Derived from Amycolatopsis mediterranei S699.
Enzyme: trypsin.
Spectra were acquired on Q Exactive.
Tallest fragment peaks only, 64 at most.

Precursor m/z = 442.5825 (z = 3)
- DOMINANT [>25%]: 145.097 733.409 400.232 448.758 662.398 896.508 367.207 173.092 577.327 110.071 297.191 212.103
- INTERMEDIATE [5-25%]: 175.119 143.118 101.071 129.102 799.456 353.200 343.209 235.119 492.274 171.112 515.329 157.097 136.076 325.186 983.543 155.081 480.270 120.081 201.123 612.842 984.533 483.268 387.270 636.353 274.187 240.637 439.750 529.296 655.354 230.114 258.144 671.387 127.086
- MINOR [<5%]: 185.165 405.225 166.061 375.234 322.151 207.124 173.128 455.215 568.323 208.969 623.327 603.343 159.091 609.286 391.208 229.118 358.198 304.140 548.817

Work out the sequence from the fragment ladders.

Precursor m/z 442.5825 at 3+ works out to 1324.726 Da neutral mass.

Here is the y series, read from the C-terminus and starting from water plus a proton (19.018):
y1 175.119: +156.101 = R
y2 274.187: +99.068 = V
y3 387.270: +113.083 = L/I
y4 515.329: +128.059 = Q
y5 662.398: +147.069 = F
y6 799.456: +137.058 = H
y7 896.508: +97.052 = P
y8 983.543: +87.035 = S
Final y -> MH+: 342.19 = perhaps R + W (order unknown)

From a start of one proton (1.007), the b ions read from the N-terminal end:
b2 173.092: +172.085 = perhaps A + T (order unknown)
b3 230.114: +57.022 = G

Between the cleavages of b 230.114 and y 983.543, by the precursor mass: 113.08 = L/I

What the steps support is [172.085 Da]GLSPHFQLVR; they leave the rest open. L is written for L/I.

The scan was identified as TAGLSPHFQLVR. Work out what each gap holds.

Gap 172.085 -> TA (172.085)
Its calculated mass is 1324.725 Da, and the precursor gives 1324.726.

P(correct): 99%
Peak identities: y1 at 175.119, y2 at 274.187, y3 at 387.270, y4 at 515.329, y5 at 662.398, y6 at 799.456, y6 2+ at 400.232, y7 at 896.508, y7 2+ at 448.758, y8 at 983.543, y8 2+ at 492.274, y9 2+ at 548.817, y10 2+ at 577.327, y11 2+ at 612.842, b2 at 173.092, b3 at 230.114, y8-H2O 2+ at 483.268, y10-H2O 2+ at 568.323, b2-H2O at 155.081, b3-H2O at 212.103, b4-H2O at 325.186, a2 at 145.097, int GL-CO at 143.118, int GL at 171.112, int LS-CO at 173.128, int LS at 201.123, int PH-CO at 207.124, int PH at 235.119, int GLS at 258.144, int SPH-H2O at 304.140, int SPH at 322.151, int PHFQL at 623.327, Q immonium at 101.071, H immonium at 110.071, F immonium at 120.081
Likely co-fragmented peptide: GVLPGGIPGVHPAR (3+, m/z 442.93): b2 at 157.097, y3 at 343.209, y4 at 480.270, y6 at 636.353, y7 at 733.409